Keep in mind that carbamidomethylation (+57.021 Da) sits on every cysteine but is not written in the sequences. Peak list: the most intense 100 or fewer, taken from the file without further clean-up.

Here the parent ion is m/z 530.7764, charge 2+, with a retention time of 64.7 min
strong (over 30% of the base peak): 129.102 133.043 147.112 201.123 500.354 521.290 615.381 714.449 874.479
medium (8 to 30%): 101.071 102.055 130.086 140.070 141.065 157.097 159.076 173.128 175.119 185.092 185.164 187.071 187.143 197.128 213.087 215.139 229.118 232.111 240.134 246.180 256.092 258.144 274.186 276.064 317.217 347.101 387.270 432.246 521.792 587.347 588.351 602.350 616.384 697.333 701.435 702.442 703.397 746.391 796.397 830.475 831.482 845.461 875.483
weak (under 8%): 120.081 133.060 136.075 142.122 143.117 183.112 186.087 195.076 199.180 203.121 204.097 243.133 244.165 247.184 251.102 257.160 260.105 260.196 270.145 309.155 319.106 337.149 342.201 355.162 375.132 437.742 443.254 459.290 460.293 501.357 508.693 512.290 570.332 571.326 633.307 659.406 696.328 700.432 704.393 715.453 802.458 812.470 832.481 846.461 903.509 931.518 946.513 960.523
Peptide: ADCVDLLVR [0.99]
Mods: only the fixed ones
Elemental formula: C44H77N13O15S
Calculated mass: 1059.5383 Da
Mass error: -0.0 ppm
Share of listed intensity explained: 36%
Bond coverage: 7 of 8
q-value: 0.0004
Residues the ladder does not order: A1-D2
Fragment ions: 175.119 -> y1, 274.186 -> y2, 387.270 -> y3, 500.354 -> y4, 615.381 -> y5, 714.449 -> y6, 874.479 -> y7, 437.742 -> y7²⁺, 187.071 -> b2, 347.101 -> b3, 257.160 -> y2-NH3, 159.076 -> a2, 319.106 -> a3, 342.201 -> int. DLL, 375.132 -> int. DCV, 133.043 -> immonium C(cam), 501.357 -> y4 13C, 616.384 -> y5 13C, 715.453 -> y6 13C, 875.483 -> y7 13C
Probable second peptide in the scan: ITVLEEVEK/2 at m/z 530.30, with 147.112 -> y1, 215.139 -> b2, 633.307 -> y5, 746.391 -> y6, 845.461 -> y7, 946.513 -> y8

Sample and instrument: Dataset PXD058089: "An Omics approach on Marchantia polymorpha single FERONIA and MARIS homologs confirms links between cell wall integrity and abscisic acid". Sampled organism(s): Marchantia polymorpha. Conditions of this sample: run type: fraction series; material: thallus with rhizoids; pooled conditions: Tak-1, Tak-2, Mpfer-1, Mpmri-1; extract: strong cation exchange fractionation; fraction: SCX fraction 5. Digestion protease: trypsin. Mass spectrometer: Q Exactive Plus. Fragmentation method: HCD.